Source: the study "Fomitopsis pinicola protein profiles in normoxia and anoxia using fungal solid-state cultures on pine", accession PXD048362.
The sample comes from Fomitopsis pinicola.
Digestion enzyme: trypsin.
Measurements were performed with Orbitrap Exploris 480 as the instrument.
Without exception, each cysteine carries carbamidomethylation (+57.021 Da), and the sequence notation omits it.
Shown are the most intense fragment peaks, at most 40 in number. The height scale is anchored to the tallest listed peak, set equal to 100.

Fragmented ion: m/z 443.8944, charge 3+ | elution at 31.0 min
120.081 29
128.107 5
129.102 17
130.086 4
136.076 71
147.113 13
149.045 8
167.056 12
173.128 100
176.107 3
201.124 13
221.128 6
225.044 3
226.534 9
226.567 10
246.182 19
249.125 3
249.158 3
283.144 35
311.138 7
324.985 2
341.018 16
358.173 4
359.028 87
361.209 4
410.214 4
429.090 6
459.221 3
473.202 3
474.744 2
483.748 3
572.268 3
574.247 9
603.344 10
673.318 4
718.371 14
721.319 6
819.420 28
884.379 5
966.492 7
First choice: SLYFTDGGKDVK
Match probability: 0.99
Close rivals: none close
PTMs: none
Formula: C60H92N14O20
Calculated mass: 1328.6612 Da
Mass error: +0.1 ppm
Explained intensity: 67%
Bonds covered: 8 of 11
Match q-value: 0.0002
Protein: amidase (FOMPIDRAFT_130741, S8EQX9)
Protein positions: 368-379
Marked peaks: y1 +K 147.11, y2 +V 246.18, y3 +D 361.21, y6 +GGK 603.34, y7 +D 718.37, y8 +T 819.42, y8++ 410.21, y9 +F 966.49, y9++ 483.75, b2 +SL 201.12, y1-H2O 129.10, y1-NH3 130.09, y9-H2O++ 474.74, a2 173.13, internal FT-CO 221.13, internal FT 249.13, internal YF-CO 283.14, internal YF 311.14, internal DGGK 358.17, immonium F 120.08, immonium Y 136.08